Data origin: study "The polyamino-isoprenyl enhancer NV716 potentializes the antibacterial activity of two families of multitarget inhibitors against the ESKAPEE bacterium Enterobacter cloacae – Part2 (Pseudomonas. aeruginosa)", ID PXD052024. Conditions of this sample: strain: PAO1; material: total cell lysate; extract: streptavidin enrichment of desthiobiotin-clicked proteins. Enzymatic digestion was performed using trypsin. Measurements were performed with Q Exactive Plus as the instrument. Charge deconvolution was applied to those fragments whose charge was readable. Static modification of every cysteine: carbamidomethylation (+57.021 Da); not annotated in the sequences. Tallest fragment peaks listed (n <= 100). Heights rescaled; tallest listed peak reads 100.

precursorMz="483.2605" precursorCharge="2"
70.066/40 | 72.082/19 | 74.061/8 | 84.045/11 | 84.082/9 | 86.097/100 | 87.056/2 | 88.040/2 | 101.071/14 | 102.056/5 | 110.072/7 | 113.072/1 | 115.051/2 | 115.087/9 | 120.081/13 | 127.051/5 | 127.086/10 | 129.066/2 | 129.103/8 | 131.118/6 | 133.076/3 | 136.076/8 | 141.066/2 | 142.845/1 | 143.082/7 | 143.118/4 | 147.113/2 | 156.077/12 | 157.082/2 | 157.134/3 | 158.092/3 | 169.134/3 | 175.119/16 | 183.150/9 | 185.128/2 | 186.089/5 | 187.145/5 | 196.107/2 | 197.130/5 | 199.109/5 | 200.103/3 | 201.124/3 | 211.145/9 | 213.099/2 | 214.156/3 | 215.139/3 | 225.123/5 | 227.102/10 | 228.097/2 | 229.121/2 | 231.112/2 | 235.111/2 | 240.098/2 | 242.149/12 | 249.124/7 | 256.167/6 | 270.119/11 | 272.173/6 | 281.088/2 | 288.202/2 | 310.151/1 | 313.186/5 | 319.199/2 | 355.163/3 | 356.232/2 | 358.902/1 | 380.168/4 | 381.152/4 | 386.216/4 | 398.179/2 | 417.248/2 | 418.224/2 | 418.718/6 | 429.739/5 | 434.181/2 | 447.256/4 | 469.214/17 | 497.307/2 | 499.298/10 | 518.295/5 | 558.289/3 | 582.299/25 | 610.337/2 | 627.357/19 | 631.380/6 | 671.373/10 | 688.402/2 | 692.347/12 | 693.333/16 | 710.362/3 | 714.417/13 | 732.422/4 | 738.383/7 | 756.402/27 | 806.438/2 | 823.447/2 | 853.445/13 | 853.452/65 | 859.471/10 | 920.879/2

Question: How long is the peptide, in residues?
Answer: The peptide is 10 residues long.

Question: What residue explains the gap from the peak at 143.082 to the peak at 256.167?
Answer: The spacing of 113.085 matches leucine or isoleucine (L/I), whose residue mass is 113.084.

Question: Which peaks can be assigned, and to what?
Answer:
* 156.08 = y1
* 213.10 = y2
* 270.12 = y3
* 398.18 = y4
* 469.21 = y5
* 235.11 = y5++
* 582.30 = y6
* 710.36 = y7
* 823.45 = y8
* 143.08 = b2
* 256.17 = b3
* 497.31 = b5
* 380.17 = y4-H2O
* 381.15 = y4-NH3
* 693.33 = y7-NH3
* 115.09 = a2
* 313.19 = ALQ internal
* 84.05 = Q-NH3 immonium
* 86.10 = L/I immonium
* 101.07 = Q immonium
* 110.07 = H immonium

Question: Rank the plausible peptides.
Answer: AALQLAQGGH
Posterior probability: 0.99

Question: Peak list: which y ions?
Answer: y1, y2, y3, y4, y5, y6, y7 and y8.

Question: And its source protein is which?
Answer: Succinate dehydrogenase flavoprotein subunit (sdhA_2, A0A072ZTW0), residues 23 to 32.

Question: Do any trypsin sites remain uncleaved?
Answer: Missed cleavages: none.

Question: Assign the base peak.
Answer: That peak, m/z 86.097, is L/I immonium: the immonium ion of leucine or isoleucine.